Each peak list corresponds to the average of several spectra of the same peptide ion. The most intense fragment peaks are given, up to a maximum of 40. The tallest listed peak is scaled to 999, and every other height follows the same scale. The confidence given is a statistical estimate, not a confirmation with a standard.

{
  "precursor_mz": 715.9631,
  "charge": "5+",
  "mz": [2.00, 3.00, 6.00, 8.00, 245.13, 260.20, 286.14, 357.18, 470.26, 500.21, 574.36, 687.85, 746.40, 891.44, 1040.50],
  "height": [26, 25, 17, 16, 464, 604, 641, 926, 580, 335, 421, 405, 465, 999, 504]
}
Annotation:
245.13	PF internal
260.20	y2+
286.14	b3+
357.18	b4+
470.26	b5+
574.36	y5+
687.85	y14++
746.40	y7+
891.44	y17++
1040.50	b11+
Sequence: AVDAINAGQEAVVVLDQTPFYAESGGQVGDKGELK
Match probability: 90%
Molecular formula: C156H247N41O55
Explained intensity: 93%

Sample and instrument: Sample organism: Escherichia coli. These are HCD spectra.